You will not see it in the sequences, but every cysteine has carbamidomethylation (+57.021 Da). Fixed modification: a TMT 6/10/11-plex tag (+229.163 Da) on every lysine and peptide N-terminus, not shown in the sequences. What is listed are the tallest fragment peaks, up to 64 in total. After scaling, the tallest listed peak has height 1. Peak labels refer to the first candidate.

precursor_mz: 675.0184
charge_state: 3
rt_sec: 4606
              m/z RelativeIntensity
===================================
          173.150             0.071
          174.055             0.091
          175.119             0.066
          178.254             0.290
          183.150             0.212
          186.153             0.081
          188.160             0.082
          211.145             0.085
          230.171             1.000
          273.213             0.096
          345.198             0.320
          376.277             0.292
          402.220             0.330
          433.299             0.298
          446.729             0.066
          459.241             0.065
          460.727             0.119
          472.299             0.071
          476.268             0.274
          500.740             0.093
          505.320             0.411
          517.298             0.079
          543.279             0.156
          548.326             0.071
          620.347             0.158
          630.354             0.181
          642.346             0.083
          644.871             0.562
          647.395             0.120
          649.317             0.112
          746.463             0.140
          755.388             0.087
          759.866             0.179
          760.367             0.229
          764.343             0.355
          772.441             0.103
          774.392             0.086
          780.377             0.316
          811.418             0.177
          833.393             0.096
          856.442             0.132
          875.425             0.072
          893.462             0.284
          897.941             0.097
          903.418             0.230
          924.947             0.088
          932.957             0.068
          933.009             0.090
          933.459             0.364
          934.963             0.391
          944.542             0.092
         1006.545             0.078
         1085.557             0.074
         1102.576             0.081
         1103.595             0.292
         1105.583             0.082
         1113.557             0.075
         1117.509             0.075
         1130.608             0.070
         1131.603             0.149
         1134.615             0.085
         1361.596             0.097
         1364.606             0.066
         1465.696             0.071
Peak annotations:
- intact tag, 230.171
- y1, 376.277
- b2, 402.220
- b3, 459.241
- b6 2+, 460.727
- b7-NH3 2+, 500.740
- y2, 505.320
- y3, 620.347
- y8 2+, 630.354
- b4, 649.317
- b11 2+, 759.866
- b11 2+ isotope, 760.367
- b5, 764.343
- y10-NH3 2+, 774.392
- y4, 780.377
- y11 2+, 811.418
- y5, 893.462
- b6-NH3, 903.418
- y6, 1006.545
- y7, 1103.595
- b8-NH3, 1113.557
Putative peptide: GDGW[+3.9949]DRPILCDEK
Conf.: fairly high, 90%
PTMs: oxidation to kynurenine on W4 | Chemical formula: C81[13C]8H141N21[15N]2O28S | Theoretical neutral mass: 2022.0246 Da | Mass error: +4.3 ppm | Protein: Aldehyde oxidase and xanthine dehydrogenase molybdopterin binding (Dhaf_3146, B8G1B6) | Location: 262-274 | Protein's organism: Desulfitobacterium hafniense | Order taken from the database: G1-D2

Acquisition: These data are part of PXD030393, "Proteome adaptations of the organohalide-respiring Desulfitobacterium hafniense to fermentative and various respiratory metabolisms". Sample organism: Desulfitobacterium hafniense DCB-2. Sample conditions: strain: DCB-2; material: cells; extract: OFF-Gel peptide fraction; fraction: 01. Protein digestion was performed with trypsin. Measured on Orbitrap Fusion Lumos (HCD).